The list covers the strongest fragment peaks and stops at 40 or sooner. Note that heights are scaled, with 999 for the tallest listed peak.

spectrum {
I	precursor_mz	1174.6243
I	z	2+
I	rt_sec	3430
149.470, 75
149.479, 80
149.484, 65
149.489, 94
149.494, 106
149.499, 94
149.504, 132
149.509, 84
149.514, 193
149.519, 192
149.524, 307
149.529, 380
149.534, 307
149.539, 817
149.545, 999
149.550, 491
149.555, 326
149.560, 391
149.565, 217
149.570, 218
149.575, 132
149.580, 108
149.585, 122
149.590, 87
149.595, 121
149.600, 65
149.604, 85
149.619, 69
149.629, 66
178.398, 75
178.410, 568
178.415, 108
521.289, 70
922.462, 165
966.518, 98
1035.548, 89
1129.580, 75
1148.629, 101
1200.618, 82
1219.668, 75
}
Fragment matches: 966.518 y6; 1129.580 y7; 1200.618 y8; 521.289 b2; 922.462 b5; 1035.548 b6; 1148.629 b7; 1219.668 b8
Peptide: [TMTpro]-TDC[Carbamidomethyl]LQILAYGNQESK[TMTpro]
Confidence: possible, 60%
Other possibilities: [TMTpro]-TDC[Carbamidomethyl]LQLLAYGNQESK[TMTpro] (unlikely, 30%)
Neutral mass: 2347.234 Da

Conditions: This one is from Homo sapiens. Sample details: strain: HCT116; material: cell lysate; extract: soluble fraction after 48-58 °C heat gradient; multiplexed treatments: water control, O-acetyl-ADP-ribose, ADP-ribose, nicotinamide, NAD, AMP (1 mM each). Proteins were digested with trypsin. Fragmentation by HCD; spectra measured on Orbitrap Fusion Lumos.